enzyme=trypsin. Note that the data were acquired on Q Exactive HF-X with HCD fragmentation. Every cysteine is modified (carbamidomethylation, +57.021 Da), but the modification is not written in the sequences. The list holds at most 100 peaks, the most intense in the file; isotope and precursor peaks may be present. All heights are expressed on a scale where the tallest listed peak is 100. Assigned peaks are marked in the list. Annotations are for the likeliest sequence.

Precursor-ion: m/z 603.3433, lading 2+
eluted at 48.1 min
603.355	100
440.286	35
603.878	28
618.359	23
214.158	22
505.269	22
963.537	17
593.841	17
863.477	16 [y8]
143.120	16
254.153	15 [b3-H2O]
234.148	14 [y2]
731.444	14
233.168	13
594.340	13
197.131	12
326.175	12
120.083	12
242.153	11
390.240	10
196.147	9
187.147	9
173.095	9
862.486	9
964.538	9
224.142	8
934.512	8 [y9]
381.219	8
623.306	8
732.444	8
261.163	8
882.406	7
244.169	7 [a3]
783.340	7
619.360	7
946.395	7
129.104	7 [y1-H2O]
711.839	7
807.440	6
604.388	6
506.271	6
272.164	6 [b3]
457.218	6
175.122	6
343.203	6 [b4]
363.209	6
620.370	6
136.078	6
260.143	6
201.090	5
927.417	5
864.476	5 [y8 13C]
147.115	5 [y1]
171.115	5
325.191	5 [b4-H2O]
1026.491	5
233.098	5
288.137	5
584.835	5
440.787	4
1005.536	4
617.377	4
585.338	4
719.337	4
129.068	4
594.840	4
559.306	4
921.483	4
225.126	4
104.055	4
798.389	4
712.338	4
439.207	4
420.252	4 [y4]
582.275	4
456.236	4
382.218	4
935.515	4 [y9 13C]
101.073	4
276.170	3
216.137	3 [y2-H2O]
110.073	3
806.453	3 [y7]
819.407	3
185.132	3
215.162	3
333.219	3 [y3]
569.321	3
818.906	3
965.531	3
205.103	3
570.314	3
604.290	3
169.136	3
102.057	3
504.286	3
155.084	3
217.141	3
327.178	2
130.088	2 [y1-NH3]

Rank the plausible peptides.
GTLAGWTVSVSK, probability 0.90

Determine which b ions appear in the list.
b3 and b4.

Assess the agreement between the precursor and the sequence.
Theoretical m/z 603.3299; mass error +22.3 ppm.

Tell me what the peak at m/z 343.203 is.
m/z 343.203 is due to b4, that is, the first 4 residues (GTLA), charge 1+.